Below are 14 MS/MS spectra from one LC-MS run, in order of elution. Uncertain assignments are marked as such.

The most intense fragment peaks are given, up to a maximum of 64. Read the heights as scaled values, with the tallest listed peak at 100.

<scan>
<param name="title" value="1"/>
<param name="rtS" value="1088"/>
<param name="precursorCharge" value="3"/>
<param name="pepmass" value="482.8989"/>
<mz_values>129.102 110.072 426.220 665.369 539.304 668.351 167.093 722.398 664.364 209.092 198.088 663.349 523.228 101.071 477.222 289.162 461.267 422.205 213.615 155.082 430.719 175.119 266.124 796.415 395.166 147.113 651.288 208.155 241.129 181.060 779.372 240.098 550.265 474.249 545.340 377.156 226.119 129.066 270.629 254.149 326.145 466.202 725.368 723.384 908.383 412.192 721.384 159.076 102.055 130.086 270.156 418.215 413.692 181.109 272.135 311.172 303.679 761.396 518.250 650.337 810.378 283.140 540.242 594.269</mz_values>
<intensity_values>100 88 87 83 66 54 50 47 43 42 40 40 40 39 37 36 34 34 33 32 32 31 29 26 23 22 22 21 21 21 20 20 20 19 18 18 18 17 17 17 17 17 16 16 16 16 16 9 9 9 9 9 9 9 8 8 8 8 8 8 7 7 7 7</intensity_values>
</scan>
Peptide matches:
1) H(+57.02)AEQQQELHNR | low
2) (+57.02)-HAEQQQELHNR | very low
The peaks do not settle the modification site.
Fragment matches under the best match: 175.119 = y1, 289.162 = y2, 426.220 = y3, 213.615 = y3 2+, 539.304 = y4, 270.156 = y4 2+, 668.351 = y5, 796.415 = y6, 266.124 = b2, 395.166 = b3, 198.088 = b3 2+, 523.228 = b4, 651.288 = b5, 326.145 = b5 2+, 908.383 = b7, 272.135 = y2-NH3, 650.337 = y5-H2O, 779.372 = y6-NH3, 518.250 = y8-NH3 2+, 377.156 = b3-H2O, 167.093 = a1, 477.222 = parent-NH3 3+, 101.071 = imm. Q, 102.055 = imm. E, 110.072 = imm. H

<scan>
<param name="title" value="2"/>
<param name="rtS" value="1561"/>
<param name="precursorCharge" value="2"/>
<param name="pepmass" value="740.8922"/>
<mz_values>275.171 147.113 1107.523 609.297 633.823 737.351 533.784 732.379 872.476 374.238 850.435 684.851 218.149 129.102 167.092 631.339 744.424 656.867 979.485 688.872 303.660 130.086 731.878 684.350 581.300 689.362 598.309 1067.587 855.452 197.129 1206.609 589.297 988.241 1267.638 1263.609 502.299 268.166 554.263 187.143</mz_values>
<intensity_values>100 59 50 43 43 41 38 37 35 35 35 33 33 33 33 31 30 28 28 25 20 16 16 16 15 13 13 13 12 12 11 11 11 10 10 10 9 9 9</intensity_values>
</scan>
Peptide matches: no confident match

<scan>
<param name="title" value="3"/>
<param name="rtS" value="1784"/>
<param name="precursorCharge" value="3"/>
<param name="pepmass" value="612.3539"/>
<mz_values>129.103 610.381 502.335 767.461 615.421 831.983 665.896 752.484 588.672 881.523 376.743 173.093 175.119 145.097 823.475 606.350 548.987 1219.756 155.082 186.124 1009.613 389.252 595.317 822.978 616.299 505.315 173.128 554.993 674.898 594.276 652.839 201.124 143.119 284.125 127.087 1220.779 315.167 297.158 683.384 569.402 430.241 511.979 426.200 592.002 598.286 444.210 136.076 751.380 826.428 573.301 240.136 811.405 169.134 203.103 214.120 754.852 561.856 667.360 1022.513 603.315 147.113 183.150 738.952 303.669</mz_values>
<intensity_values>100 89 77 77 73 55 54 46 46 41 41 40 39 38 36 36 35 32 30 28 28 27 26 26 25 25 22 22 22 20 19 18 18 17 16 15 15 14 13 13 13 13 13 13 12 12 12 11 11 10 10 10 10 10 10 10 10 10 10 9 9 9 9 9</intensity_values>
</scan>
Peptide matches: not identified

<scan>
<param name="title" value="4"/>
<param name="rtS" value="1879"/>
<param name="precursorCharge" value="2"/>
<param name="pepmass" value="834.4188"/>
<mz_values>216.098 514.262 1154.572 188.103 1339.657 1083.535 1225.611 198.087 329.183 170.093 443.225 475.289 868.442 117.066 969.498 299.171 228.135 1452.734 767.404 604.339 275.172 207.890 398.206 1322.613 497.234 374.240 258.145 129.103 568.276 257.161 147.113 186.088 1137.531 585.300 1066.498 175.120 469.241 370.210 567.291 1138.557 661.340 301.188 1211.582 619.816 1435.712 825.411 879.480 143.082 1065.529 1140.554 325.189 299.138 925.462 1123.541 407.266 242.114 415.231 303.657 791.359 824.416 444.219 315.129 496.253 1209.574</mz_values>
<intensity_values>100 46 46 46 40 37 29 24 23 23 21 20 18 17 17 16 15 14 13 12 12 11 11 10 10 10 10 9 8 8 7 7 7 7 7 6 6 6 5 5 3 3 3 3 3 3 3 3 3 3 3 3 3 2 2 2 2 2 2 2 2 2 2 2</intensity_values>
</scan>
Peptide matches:
1) (+57.02)-SALNAANTTYETVQK | low
Fragment matches: 147.113 = y1, 275.172 = y2, 374.240 = y3, 475.289 = y4, 868.442 = y7, 969.498 = y8, 1083.535 = y9, 1154.572 = y10, 1225.611 = y11, 1339.657 = y12, 1452.734 = y13, 216.098 = b2, 329.183 = b3, 443.225 = b4, 514.262 = b5, 585.300 = b6, 129.103 = y1-H2O, 257.161 = y2-H2O, 258.145 = y2-NH3, 1065.529 = y9-H2O, 1066.498 = y9-NH3, 1322.613 = y12-NH3, 1435.712 = y13-NH3, 198.087 = b2-H2O, 496.253 = b5-H2O, 497.234 = b5-NH3, 567.291 = b6-H2O, 568.276 = b6-NH3, 117.066 = a1, 188.103 = a2, 301.188 = a3, 415.231 = a4, 825.411 = parent-H2O 2+, 143.082 = internal-AA, 186.088 = internal-NA, 228.135 = internal-LN, 299.171 = internal-ALN, 370.210 = internal-ALNA

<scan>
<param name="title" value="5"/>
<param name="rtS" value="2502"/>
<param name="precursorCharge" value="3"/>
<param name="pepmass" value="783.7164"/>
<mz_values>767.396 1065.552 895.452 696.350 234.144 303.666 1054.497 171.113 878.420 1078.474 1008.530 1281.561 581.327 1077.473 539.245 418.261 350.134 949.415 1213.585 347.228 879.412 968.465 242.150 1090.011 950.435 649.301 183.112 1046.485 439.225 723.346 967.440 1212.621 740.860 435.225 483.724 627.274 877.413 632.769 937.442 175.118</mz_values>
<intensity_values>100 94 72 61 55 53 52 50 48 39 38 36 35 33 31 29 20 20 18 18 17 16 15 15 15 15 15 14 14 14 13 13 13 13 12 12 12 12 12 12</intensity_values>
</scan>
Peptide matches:
1) VAGQSQHWN(+0.98)QFGLQADYALSK | low
2) VAGQ(+0.98)SQHWNQFGLQADYALSK | very low
3) VAGQSQ(+0.98)HWNQFGLQADYALSK | very low
4) VAGQSQHWNQ(+0.98)FGLQADYALSK | very low
Fragment matches under the best match: 234.144 = y2, 347.228 = y3, 418.261 = y4, 581.327 = y5, 696.350 = y6, 767.396 = y7, 895.452 = y8, 1008.530 = y9, 1065.552 = y10, 1212.621 = y11, 1090.011 = y19 2+, 171.113 = b2, 878.420 = y8-NH3, 439.225 = y8-H2O 2+, 242.150 = internal-LQ, 350.134 = internal-ADY, 435.225 = internal-YALS

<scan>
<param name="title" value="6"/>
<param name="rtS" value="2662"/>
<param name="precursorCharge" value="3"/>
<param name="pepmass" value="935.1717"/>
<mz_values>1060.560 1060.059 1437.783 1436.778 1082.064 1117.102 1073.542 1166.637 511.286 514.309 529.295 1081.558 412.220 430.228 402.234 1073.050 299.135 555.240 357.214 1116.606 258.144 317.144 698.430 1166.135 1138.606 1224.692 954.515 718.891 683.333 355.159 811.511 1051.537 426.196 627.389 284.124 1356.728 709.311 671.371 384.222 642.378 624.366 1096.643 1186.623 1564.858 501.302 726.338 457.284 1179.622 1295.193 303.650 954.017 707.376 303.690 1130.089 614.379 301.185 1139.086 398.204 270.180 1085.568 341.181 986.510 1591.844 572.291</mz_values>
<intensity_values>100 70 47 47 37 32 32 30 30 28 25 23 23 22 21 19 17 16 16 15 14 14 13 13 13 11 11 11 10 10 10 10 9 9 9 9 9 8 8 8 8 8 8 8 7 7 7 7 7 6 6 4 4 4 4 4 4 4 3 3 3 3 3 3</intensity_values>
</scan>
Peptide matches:
1) TASGIVIPDAAAEKPDQGE(+57.02)VLAVGPGKR | very low
2) TASGIVIPD(+57.02)AAAEKPDQGEVLAVGPGKR | very low
3) TASGIVIPDAAAEKPD(+57.02)QGEVLAVGPGKR | very low
4) TASGIVIPDAAAE(+57.02)KPDQGEVLAVGPGKR | very low
The peaks do not settle the modification site.
Fragment matches under the best match: 457.284 = y4, 514.309 = y5, 1081.558 = y21 2+, 317.144 = b4, 430.228 = b5, 529.295 = b6, 642.378 = b7, 1073.050 = y21-NH3 2+, 299.135 = b4-H2O, 412.220 = b5-H2O, 511.286 = b6-H2O, 624.366 = b7-H2O, 1051.537 = b21-H2O 2+, 402.234 = a5, 501.302 = a6, 258.144 = internal-SGI, 270.180 = internal-GIV, 284.124 = internal-PDA, 341.181 = internal-KPD, 355.159 = internal-PDAA, 357.214 = internal-SGIV, 426.196 = internal-PDAAA, 555.240 = internal-PDAAAE, 1082.064 = y21 2+ iso1

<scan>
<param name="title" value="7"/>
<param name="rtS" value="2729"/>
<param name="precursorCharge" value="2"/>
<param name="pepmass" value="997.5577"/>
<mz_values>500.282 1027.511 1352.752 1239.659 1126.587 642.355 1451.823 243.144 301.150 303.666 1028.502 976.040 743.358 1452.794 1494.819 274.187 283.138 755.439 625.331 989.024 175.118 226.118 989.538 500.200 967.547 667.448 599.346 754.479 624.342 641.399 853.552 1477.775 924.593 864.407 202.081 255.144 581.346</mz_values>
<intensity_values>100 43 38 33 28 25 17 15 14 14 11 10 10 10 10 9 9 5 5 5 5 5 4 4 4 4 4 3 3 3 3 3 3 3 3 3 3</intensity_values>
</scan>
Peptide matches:
1) (+43.01)-ASVNKVILVGNLGADPEVR | low
2) (+43.01)-ASVNKVIIVGNLGADPEVR | low
Leucine and isoleucine cannot be told apart here.
Fragment matches under the best match: 175.118 = y1, 274.187 = y2, 500.282 = y4, 743.358 = y7, 1027.511 = y10, 1126.587 = y11, 1239.659 = y12, 1352.752 = y13, 1451.823 = y14, 202.081 = b2, 301.150 = b3, 642.355 = b6, 755.439 = b7, 1494.819 = b15, 283.138 = b3-H2O, 624.342 = b6-H2O, 625.331 = b6-NH3, 243.144 = internal-NK

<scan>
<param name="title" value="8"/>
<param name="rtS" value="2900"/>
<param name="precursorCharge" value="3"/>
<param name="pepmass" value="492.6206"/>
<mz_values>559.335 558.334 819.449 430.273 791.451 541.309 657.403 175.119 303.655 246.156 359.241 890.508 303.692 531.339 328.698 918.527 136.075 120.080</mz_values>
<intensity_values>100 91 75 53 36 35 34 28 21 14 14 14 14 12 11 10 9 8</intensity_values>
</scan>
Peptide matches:
1) LR(+14.02)GFAPYVQALAR | high
Formula: C69H110N20O16
Calculated mass: 1474.8409 Da
Matched intensity: 92%
Cleavages seen: 8 of 12
Fragment matches: 175.119 = y1, 246.156 = y2, 359.241 = y3, 430.273 = y4, 558.334 = y5, 657.403 = y6, 559.335 = b5, 328.698 = b6 2+, 819.449 = b7, 918.527 = b8, 541.309 = y5-NH3, 531.339 = a5, 791.451 = a7, 120.080 = imm. F, 136.075 = imm. Y

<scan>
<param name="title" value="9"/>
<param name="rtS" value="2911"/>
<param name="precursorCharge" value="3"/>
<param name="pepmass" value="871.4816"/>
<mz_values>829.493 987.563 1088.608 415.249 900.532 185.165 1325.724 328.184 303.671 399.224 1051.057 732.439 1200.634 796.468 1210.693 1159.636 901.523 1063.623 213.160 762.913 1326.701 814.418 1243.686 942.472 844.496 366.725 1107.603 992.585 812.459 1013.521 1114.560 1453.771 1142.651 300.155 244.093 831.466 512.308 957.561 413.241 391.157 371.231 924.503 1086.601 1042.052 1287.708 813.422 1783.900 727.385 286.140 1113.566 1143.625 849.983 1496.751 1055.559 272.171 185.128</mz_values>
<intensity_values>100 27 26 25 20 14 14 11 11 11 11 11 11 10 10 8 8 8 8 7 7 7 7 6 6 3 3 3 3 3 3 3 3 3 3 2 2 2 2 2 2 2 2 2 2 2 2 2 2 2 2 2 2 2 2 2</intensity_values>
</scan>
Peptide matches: not identified

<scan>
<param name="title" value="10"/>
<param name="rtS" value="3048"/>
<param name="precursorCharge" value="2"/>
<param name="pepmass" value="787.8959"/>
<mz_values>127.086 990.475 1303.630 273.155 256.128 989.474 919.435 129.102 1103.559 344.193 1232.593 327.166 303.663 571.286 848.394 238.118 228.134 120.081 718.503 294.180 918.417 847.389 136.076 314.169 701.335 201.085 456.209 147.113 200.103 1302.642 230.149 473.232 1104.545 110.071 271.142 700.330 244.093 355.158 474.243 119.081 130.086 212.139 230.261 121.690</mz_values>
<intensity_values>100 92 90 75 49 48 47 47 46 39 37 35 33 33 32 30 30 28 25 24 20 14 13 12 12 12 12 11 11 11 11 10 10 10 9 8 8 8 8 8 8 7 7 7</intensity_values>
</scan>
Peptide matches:
1) TK(+43.01)AEIAAFENYFK | moderate
2) (+43.01)-TKAEIAAFENYFK | very low
The peaks do not settle the modification site.
Fragment matches under the best match: 147.113 = y1, 294.180 = y2, 571.286 = y4, 700.330 = y5, 847.389 = y6, 989.474 = y8, 1302.642 = y11, 273.155 = b2, 344.193 = b3, 473.232 = b4, 129.102 = y1-H2O, 130.086 = y1-NH3, 256.128 = b2-NH3, 327.166 = b3-NH3, 456.209 = b4-NH3, 314.169 = internal-AEI, 120.081 = imm. F, 136.076 = imm. Y

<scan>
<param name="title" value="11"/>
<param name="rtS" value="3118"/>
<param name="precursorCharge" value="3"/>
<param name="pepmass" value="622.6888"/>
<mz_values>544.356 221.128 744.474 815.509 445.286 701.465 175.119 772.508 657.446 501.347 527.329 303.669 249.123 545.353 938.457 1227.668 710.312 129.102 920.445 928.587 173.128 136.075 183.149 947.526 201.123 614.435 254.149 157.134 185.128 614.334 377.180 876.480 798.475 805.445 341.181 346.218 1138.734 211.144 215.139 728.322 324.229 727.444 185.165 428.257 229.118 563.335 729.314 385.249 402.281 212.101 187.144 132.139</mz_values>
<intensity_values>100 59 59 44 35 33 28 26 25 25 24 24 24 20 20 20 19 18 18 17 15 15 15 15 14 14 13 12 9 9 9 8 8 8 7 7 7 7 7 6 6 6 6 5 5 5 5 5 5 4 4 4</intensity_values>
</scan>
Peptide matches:
1) TFQTYSPLLASIVVK(+43.01)R | high
Formula: C86H140N22O24
Calculated mass: 1865.0411 Da
Matched intensity: 68%
Cleavages seen: 11 of 15
Fragment matches: 175.119 = y1, 346.218 = y2, 445.286 = y3, 544.356 = y4, 657.446 = y5, 744.474 = y6, 815.509 = y7, 928.587 = y8, 1138.734 = y10, 249.123 = b2, 377.180 = b3, 728.322 = b6, 938.457 = b8, 428.257 = y3-NH3, 527.329 = y4-NH3, 727.444 = y6-NH3, 798.475 = y7-NH3, 710.312 = b6-H2O, 920.445 = b8-H2O, 221.128 = a2, 157.134 = internal-LA-CO, 173.128 = internal-SI-CO, 183.149 = internal-PL-CO, 185.128 = internal-LA, 201.123 = internal-SI, 211.144 = internal-PL, 324.229 = internal-PLL, 136.075 = imm. Y

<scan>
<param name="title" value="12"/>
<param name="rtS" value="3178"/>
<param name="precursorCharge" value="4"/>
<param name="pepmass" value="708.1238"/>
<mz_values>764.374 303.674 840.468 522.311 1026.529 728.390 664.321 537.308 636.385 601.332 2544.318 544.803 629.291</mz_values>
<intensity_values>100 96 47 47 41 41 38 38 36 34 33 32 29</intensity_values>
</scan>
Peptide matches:
1) ALYAEKLVQQGVISADDADGFVKAYR at M+2 | high
Formula: C127H199N33O40
Calculated mass: 2826.4552 Da
Matched intensity: 55%
Cleavages seen: 7 of 25
Fragment matches: 537.308 = y4, 636.385 = y5, 840.468 = y7, 1026.529 = y9, 664.321 = y12 2+, 764.374 = y14 2+, 601.332 = b11 2+

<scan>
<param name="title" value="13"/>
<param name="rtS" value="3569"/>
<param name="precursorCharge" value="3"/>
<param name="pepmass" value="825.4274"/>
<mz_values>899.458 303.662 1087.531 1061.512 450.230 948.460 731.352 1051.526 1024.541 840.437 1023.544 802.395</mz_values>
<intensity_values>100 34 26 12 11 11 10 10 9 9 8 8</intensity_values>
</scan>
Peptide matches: unknown

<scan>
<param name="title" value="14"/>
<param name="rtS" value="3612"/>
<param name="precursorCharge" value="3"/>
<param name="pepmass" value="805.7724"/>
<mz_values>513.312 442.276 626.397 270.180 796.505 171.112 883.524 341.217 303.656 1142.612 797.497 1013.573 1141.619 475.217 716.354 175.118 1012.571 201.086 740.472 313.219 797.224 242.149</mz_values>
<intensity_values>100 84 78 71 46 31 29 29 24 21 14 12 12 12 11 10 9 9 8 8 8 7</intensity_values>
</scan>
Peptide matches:
1) GLVAPVEFIQ(+0.98)FAEESGLIAPLGR at M+1 | low
2) GLVAPVEFIQFAEESGLIAPLGR at M+2 | very low
Deamidation and a 13C precursor both add about 1 Da.
Fragment matches under the best match: 175.118 = y1, 442.276 = y4, 513.312 = y5, 626.397 = y6, 796.505 = y8, 883.524 = y9, 1012.571 = y10, 1141.619 = y11, 171.112 = b2, 270.180 = b3, 341.217 = b4, 201.086 = internal-AE, 1013.573 = y10 iso1

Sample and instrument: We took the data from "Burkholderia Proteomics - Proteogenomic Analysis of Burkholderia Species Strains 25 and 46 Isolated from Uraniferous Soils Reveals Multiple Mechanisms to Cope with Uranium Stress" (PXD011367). Origin (species): Burkholderia sp. H5.7(2011). Two Burkholderia strains isolated from uranium-contaminated soil were grown in microcosms with or without uranyl nitrate to study how they cope with uranium stress. Cell proteomes from treated and untreated cultures at day 1, the time of maximum uranium depletion, were compared by label-free shotgun proteomics alongside genome sequencing. Cell pellets lysed in SDS buffer with freeze-thaw and bead beating; SDS-PAGE lanes cut into four sections, in-gel trypsin digestion; nanoLC C18 60 min gradient, Q Exactive HF data-dependent MS/MS; three technical replicates. Proteins were digested with trypsin.